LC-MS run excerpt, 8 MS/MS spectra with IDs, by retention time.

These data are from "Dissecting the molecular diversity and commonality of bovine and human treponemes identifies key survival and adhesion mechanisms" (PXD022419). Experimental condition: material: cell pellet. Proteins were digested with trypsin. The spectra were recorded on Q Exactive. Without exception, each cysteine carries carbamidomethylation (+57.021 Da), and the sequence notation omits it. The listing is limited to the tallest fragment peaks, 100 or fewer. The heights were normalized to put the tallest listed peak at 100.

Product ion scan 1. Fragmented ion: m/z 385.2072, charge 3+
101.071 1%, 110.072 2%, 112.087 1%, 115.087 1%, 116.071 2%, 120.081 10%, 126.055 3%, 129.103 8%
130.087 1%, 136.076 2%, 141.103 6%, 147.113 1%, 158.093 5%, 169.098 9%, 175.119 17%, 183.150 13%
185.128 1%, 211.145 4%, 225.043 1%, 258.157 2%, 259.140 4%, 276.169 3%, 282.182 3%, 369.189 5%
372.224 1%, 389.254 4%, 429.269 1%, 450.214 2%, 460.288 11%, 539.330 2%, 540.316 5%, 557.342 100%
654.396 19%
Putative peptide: FKVDTLQM(ox)R
Estimated probability: 90%
Close rivals: none
PTMs: oxidation on M8; Precursor mass error: +3.2 ppm; Observed mass: 1152.600 Da
Assignments: 175.12 -> y1, 450.21 -> y3, 276.17 -> b2, 158.09 -> y1-NH3, 258.16 -> b2-H2O, 259.14 -> b2-NH3, 101.07 -> Imm-Q, 112.09 -> Imm-R-NH3, 120.08 -> Imm-F
Further peaks fit a co-eluting peptide: LPPALTR (2+), giving 211.15 -> b2, 389.25 -> y3, 460.29 -> y4, 557.34 -> y5, 654.40 -> y6

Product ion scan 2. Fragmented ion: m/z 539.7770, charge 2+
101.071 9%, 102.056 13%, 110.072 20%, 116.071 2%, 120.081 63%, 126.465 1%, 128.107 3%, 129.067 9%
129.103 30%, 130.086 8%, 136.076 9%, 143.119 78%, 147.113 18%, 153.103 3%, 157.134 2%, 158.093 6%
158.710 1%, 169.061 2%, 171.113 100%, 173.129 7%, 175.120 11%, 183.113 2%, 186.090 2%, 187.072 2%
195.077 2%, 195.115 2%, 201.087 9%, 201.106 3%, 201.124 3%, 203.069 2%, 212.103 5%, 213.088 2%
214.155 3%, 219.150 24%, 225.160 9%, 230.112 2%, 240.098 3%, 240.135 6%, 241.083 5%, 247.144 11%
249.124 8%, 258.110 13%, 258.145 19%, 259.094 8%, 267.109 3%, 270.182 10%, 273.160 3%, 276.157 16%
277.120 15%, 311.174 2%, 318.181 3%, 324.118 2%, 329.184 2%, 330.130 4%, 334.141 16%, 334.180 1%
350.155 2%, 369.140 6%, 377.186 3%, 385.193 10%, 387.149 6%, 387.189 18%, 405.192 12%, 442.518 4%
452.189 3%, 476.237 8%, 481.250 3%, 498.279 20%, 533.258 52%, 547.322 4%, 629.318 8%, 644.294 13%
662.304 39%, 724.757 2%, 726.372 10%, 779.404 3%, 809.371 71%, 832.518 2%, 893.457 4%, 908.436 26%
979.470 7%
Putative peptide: VAVFEGAEEK
Estimated probability: 99%
Close rivals: none
PTMs: none; Precursor mass error: +4.8 ppm; Observed mass: 1077.539 Da
Assignments: 147.11 -> y1, 276.16 -> y2, 476.24 -> y4, 533.26 -> y5, 662.30 -> y6, 809.37 -> y7, 908.44 -> y8, 979.47 -> y9, 171.11 -> b2, 270.18 -> b3, 129.10 -> y1-H2O, 130.09 -> y1-NH3, 258.15 -> y2-H2O, 387.19 -> y3-H2O, 644.29 -> y6-H2O, 153.10 -> b2-H2O, 143.12 -> a2, 101.07 -> internal-GA-CO, 129.07 -> internal-GA, 169.06 -> internal-EG-H2O, 187.07 -> internal-EG, 201.09 -> internal-AE, 219.15 -> internal-VF-CO, 240.10 -> internal-EGA-H2O, 241.08 -> internal-EE-H2O, 247.14 -> internal-VF, 249.12 -> internal-FE-CO, 258.11 -> internal-EGA, 259.09 -> internal-EE, 277.12 -> internal-FE, 318.18 -> internal-AVF, 330.13 -> internal-AEE, 334.14 -> internal-FEG, 102.06 -> Imm-E, 120.08 -> Imm-F

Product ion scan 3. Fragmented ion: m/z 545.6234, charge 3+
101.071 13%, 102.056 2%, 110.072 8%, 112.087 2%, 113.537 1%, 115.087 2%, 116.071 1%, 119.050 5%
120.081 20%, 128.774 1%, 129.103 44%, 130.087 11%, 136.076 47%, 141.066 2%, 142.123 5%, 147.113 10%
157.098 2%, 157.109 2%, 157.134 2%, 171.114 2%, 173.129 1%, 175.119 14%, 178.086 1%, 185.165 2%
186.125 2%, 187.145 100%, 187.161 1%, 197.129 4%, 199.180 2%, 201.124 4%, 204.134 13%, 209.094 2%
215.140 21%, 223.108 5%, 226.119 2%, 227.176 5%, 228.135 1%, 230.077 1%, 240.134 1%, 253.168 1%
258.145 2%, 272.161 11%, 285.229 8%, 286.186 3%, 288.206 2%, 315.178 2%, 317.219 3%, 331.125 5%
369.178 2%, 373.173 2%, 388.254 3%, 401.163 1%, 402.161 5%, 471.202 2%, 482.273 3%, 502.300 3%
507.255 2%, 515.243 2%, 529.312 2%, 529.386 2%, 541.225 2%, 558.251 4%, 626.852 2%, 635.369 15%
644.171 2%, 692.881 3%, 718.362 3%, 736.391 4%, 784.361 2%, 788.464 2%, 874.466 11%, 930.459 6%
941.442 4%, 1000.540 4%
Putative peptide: YSDIRPDGSDLIKR
Estimated probability: 99%
Close rivals: none
PTMs: none; Precursor mass error: +3.7 ppm; Observed mass: 1633.848 Da
Assignments: 175.12 -> y1, 529.39 -> y4, 788.46 -> y7, 1000.54 -> y9, 635.37 -> y11 2+, 692.88 -> y12 2+, 736.39 -> y13 2+, 157.11 -> y1-H2O, 286.19 -> y2-NH3, 626.85 -> y11-NH3 2+, 223.11 -> a2, 373.17 -> internal-GSDL, 482.27 -> internal-DIRP, 112.09 -> Imm-R-NH3, 136.08 -> Imm-Y

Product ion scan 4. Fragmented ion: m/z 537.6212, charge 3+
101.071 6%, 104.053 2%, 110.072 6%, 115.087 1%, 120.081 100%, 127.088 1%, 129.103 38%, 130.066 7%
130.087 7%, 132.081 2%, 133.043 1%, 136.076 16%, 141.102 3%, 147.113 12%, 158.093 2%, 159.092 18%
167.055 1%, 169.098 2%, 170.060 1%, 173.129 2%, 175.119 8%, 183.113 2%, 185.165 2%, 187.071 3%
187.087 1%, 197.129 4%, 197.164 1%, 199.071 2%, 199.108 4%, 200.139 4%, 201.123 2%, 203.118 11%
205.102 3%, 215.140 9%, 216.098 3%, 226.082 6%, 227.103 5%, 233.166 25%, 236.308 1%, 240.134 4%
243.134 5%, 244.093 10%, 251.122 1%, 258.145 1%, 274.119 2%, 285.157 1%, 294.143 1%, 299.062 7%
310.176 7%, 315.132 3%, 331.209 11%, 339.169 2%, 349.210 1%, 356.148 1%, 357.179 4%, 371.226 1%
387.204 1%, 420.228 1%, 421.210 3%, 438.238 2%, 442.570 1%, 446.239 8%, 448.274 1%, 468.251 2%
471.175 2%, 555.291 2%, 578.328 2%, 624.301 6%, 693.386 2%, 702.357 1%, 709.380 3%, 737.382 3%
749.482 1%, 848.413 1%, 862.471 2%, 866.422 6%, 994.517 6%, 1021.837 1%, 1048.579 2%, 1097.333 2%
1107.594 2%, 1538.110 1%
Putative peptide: FIENIKELGEQYK
Estimated probability: 99%
Close rivals: none
PTMs: none; Precursor mass error: +4.1 ppm; Observed mass: 1609.842 Da
Assignments: 147.11 -> y1, 310.18 -> y2, 438.24 -> y3, 624.30 -> y5, 737.38 -> y6, 866.42 -> y7, 994.52 -> y8, 1107.59 -> y9, 129.10 -> y1-H2O, 130.09 -> y1-NH3, 421.21 -> y3-NH3, 848.41 -> y7-H2O, 233.17 -> a2, 187.07 -> internal-GE, 215.14 -> internal-IE-CO, 216.10 -> internal-EN-CO, 226.08 -> internal-EN-H2O, 240.13 -> internal-KE-H2O, 243.13 -> internal-IE, 244.09 -> internal-EN, 258.15 -> internal-KE, 315.13 -> internal-GEQ, 339.17 -> internal-IEN-H2O, 357.18 -> internal-IEN, 371.23 -> internal-IKE, 101.07 -> Imm-Q, 120.08 -> Imm-F, 136.08 -> Imm-Y

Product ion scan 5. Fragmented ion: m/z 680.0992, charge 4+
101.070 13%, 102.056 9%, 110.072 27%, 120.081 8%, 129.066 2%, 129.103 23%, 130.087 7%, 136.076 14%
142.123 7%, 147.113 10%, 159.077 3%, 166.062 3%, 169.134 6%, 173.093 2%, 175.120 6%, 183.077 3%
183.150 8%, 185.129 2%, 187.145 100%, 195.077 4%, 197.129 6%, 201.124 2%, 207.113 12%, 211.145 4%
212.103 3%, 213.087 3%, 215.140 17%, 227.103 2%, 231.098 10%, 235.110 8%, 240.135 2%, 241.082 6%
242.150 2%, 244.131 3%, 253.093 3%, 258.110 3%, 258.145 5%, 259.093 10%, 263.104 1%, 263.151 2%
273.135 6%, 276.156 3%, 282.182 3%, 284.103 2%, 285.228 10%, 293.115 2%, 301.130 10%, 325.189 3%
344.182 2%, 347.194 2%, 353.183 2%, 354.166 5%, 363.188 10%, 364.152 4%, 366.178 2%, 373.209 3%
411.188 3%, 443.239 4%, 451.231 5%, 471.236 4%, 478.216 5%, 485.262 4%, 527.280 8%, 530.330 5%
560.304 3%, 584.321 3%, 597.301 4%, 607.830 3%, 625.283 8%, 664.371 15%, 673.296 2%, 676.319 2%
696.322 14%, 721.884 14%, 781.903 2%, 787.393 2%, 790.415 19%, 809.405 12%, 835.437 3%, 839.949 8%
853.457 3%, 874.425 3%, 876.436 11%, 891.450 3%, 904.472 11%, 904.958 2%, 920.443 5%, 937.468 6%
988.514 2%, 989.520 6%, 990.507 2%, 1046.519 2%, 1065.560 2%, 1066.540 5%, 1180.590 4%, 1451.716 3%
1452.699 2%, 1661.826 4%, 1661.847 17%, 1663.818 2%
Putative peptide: TIEELGIYHPIAAEDKQIAFDSEK
Estimated probability: 99%
Close rivals: none
PTMs: none; Precursor mass error: +3.0 ppm; Observed mass: 2716.368 Da
Assignments: 147.11 -> y1, 276.16 -> y2, 363.19 -> y3, 478.22 -> y4, 625.28 -> y5, 696.32 -> y6, 809.41 -> y7, 937.47 -> y8, 1065.56 -> y9, 1180.59 -> y10, 1451.72 -> y13, 1661.85 -> y15, 1066.54 -> y19 2+, 215.14 -> b2, 344.18 -> b3, 129.10 -> y1-H2O, 130.09 -> y1-NH3, 258.15 -> y2-H2O, 173.09 -> y3-H2O 2+, 231.10 -> y4-NH3 2+, 920.44 -> y8-NH3, 891.45 -> y16-NH3 2+, 197.13 -> b2-H2O, 187.15 -> a2, 183.15 -> internal-PI-CO, 185.13 -> internal-IA, 211.15 -> internal-PI, 235.11 -> internal-FD-CO, 241.08 -> internal-EE-H2O, 242.15 -> internal-QI, 244.13 -> internal-DK, 259.09 -> internal-EE, 263.10 -> internal-FD, 273.14 -> internal-YH-CO, 282.18 -> internal-PIA, 301.13 -> internal-YH, 471.24 -> internal-GIYH, 485.26 -> internal-IEEL, 101.07 -> Imm-Q, 102.06 -> Imm-E, 110.07 -> Imm-H, 120.08 -> Imm-F, 136.08 -> Imm-Y

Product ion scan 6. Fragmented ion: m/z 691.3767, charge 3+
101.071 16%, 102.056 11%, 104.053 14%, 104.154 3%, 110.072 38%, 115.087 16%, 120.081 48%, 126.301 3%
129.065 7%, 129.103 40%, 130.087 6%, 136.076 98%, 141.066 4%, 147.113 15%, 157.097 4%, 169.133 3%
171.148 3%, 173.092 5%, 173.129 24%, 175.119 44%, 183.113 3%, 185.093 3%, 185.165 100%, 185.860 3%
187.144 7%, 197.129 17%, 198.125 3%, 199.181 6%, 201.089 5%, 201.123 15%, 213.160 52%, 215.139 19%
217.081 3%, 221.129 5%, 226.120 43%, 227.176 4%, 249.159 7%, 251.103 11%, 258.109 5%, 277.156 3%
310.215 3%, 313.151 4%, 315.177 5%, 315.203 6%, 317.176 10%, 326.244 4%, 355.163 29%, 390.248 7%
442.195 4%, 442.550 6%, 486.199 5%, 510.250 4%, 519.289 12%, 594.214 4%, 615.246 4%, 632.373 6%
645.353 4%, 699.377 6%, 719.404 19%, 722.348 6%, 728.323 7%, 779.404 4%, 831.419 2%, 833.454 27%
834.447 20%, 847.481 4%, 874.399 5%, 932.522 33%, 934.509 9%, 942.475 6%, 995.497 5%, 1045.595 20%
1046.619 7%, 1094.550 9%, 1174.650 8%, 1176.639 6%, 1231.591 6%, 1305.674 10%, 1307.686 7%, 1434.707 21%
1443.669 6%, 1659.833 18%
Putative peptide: IVLSPQEMELVNSIESKR
Estimated probability: 99%
Close rivals: none
PTMs: none; Precursor mass error: +4.8 ppm; Observed mass: 2071.108 Da
Assignments: 175.12 -> y1, 390.25 -> y3, 519.29 -> y4, 632.37 -> y5, 719.40 -> y6, 833.45 -> y7, 932.52 -> y8, 1045.60 -> y9, 1174.65 -> y10, 1305.67 -> y11, 1434.71 -> y12, 1659.83 -> y14, 213.16 -> b2, 326.24 -> b3, 185.17 -> a2, 313.15 -> internal-SPQ, 355.16 -> internal-PQE, 442.20 -> internal-SPQE, 486.20 -> internal-PQEM, 615.25 -> internal-PQEME, 101.07 -> Imm-Q, 102.06 -> Imm-E, 104.05 -> Imm-M

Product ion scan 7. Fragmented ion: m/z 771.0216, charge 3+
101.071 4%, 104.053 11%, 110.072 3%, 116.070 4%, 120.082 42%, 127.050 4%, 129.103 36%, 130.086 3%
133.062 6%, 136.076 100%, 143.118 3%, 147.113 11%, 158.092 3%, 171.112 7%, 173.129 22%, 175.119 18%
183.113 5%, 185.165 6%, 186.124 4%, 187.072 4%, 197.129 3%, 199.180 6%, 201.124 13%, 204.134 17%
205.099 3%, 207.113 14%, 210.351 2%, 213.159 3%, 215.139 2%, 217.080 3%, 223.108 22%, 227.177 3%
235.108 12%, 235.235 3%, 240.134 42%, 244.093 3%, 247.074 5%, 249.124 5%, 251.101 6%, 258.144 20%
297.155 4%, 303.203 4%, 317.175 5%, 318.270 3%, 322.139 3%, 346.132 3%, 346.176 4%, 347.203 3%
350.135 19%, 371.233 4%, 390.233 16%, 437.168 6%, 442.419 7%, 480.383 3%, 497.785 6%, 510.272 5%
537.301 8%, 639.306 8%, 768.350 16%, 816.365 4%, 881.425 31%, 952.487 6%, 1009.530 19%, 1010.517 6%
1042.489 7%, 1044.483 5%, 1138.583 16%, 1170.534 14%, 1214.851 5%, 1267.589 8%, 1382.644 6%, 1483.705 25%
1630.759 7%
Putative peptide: ISYADMFTDEEKIEEYTAR
Estimated probability: 99%
Close rivals: none
PTMs: none; Precursor mass error: +2.9 ppm; Observed mass: 2310.043 Da
Assignments: 175.12 -> y1, 347.20 -> y3, 510.27 -> y4, 639.31 -> y5, 768.35 -> y6, 881.43 -> y7, 1009.53 -> y8, 1138.58 -> y9, 1382.64 -> y11, 1483.71 -> y12, 1630.76 -> y13, 201.12 -> b2, 158.09 -> y1-NH3, 183.11 -> b2-H2O, 346.18 -> b3-H2O, 173.13 -> a2, 187.07 -> internal-AD, 207.11 -> internal-YA-CO, 217.08 -> internal-TD, 223.11 -> internal-SY-CO, 235.11 -> internal-YA, 240.13 -> internal-EK-H2O, 247.07 -> internal-DM, 249.12 -> internal-FT, 251.10 -> internal-SY, 258.14 -> internal-EK, 322.14 -> internal-SYA, 350.14 -> internal-YAD, 437.17 -> internal-SYAD, 104.05 -> Imm-M, 120.08 -> Imm-F, 136.08 -> Imm-Y

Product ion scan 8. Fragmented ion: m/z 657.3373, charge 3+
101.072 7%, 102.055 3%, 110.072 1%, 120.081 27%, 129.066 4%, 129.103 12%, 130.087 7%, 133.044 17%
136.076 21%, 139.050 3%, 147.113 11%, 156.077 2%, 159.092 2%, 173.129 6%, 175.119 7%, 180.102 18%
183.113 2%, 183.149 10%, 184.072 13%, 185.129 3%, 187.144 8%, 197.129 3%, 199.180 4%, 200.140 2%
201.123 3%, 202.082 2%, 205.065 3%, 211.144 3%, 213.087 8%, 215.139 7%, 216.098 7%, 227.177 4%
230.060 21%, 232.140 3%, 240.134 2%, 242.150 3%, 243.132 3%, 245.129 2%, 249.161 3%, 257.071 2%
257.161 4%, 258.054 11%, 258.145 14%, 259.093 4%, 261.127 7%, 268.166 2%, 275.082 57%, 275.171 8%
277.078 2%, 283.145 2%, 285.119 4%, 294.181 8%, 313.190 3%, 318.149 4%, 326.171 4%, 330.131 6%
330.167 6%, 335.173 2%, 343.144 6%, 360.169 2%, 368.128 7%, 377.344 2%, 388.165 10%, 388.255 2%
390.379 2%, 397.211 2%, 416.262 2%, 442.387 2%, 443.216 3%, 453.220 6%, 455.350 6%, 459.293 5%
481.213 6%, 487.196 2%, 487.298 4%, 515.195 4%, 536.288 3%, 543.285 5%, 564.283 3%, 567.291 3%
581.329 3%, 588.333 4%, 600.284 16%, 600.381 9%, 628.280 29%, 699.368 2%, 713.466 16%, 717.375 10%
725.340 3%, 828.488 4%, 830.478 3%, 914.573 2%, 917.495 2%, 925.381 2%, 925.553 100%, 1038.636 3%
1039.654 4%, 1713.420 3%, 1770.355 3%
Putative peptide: LM(ox)GYFPITNSLEEALQK
Estimated probability: 99%
Close rivals: none
PTMs: oxidation on M2; Precursor mass error: +1.7 ppm; Observed mass: 1968.990 Da
Assignments: 147.11 -> y1, 275.17 -> y2, 388.26 -> y3, 459.29 -> y4, 588.33 -> y5, 717.38 -> y6, 917.50 -> y8, 261.13 -> b2, 318.15 -> b3, 481.21 -> b4, 628.28 -> b5, 725.34 -> b6, 129.10 -> y1-H2O, 130.09 -> y1-NH3, 257.16 -> y2-H2O, 258.15 -> y2-NH3, 699.37 -> y6-H2O, 197.13 -> b2-CH4SO, 564.28 -> b5-CH4SO, 453.22 -> a4, 600.28 -> a5, 330.13 -> internal-EEA, 330.17 -> internal-SLE, 368.13 -> internal-M(ox)GY, 443.22 -> internal-LEEA, 515.20 -> internal-M(ox)GYF, 101.07 -> Imm-Q, 102.06 -> Imm-E, 120.08 -> Imm-F, 136.08 -> Imm-Y
Further peaks fit a co-eluting peptide: CNLPDILAAIGR (2+), giving 175.12 -> y1, 232.14 -> y2, 275.08 -> b2, 388.17 -> b3, 416.26 -> y4, 487.30 -> y5, 600.38 -> y6, 713.47 -> y7, 925.55 -> y9, 1038.64 -> y10